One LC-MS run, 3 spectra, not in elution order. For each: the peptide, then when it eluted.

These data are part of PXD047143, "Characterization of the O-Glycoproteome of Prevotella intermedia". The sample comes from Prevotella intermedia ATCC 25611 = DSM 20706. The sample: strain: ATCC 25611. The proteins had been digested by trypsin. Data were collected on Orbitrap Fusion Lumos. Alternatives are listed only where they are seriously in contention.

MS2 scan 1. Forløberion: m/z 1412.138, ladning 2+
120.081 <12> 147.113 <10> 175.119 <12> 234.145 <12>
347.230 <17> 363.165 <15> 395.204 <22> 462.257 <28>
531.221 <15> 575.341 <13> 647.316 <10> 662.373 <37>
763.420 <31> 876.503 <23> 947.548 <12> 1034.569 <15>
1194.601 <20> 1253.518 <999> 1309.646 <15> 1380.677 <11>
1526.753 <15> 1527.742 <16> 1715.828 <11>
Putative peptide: FNTANVTDMNGMFAN[Deamidated]C[Carbamidomethyl]SALTSLDLSK
Conf.: fairly high, 95%
Ions assigned: imm F 120.081; y1 147.113; y2 234.145; y3 347.230; b3 363.165; y4 462.257; b5-NH3 531.221; y5 575.341; b6 647.316; y6 662.373; y7 763.420; y8 876.503; y9 947.548; y10 1034.569; y11 1194.601; y12 1309.646; y13 1380.677; y14 1527.742; y16 1715.828
Elution time: 55.2 minutes

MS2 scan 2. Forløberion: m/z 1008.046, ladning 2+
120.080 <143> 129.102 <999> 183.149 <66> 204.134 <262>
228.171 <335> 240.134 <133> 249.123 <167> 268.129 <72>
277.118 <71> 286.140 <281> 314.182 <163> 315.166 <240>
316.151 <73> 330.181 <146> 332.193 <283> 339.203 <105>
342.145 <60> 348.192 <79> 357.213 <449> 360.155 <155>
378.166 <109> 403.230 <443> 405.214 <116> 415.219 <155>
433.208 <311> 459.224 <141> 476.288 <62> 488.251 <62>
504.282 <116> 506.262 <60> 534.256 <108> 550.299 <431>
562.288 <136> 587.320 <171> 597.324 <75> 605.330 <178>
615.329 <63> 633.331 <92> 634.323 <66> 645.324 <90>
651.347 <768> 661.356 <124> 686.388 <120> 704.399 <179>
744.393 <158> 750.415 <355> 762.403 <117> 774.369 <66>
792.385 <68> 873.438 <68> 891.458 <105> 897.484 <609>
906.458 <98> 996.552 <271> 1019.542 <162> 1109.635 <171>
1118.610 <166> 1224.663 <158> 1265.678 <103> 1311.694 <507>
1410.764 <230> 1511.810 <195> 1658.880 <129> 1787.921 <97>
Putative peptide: VKEFTVSDLVFVTFAQGK
Conf.: high, 99%
Ions assigned: imm F 120.080; y1-H2O 129.102; y2 204.134; b2 228.171; int FT 249.123; int EF 277.118; y3-H2O 314.182; y3-NH3 315.166; int SDL 316.151; int FTV-H2O 330.181; y3 332.193; b3-H2O 339.203; int FTV 348.192; b3 357.213; int EFT-H2O 360.155; int EFT 378.166; y4 403.230; int KEF 405.214; int VSDL 415.219; a4 476.288; b4 504.282; int KEFT 506.262; y5 550.299; b5-H2O 587.320; b5 605.330; y6-NH3 634.323; y6 651.347; b6-H2O 686.388; b6 704.399; y7 750.415; y8 897.484; b8 906.458; y9 996.552; b9 1019.542; y10 1109.635; b10 1118.610; y11 1224.663; b11 1265.678; y12 1311.694; y13 1410.764; y14 1511.810; y15 1658.880; y16 1787.921
Elution time: 50.8 minutes

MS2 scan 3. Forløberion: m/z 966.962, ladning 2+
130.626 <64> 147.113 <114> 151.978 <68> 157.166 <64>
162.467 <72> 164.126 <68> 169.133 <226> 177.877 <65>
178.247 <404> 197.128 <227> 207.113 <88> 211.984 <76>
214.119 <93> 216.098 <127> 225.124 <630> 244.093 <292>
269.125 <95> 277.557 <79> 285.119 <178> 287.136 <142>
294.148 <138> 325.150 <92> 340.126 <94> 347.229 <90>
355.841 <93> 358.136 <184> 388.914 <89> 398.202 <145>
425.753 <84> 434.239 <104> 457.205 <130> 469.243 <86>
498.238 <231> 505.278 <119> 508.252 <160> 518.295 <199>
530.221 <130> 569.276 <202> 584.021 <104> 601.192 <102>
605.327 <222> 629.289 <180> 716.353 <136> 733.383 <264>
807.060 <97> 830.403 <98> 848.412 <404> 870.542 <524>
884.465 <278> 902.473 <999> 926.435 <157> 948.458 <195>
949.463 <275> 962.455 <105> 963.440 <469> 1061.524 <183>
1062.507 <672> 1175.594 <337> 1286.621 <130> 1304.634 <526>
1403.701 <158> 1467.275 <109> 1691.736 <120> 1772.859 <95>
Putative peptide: ATNENVEIVDN[Deamidated]QSGNTVK
Conf.: high, 98%
Ions assigned: y1 147.113; b3-H2O 269.125; b3 287.136; int NEN-H2O 340.126; y3 347.229; int NEN 358.136; int NENV 457.205; y5 518.295; b5 530.221; y6 605.327; b6 629.289; y7-NH3 716.353; y7 733.383; y8-H2O 830.403; y8 848.412; y9 963.440; y10 1062.507; y11 1175.594; y12-H2O 1286.621; y12 1304.634; y13 1403.701
Elution time: 28.4 minutes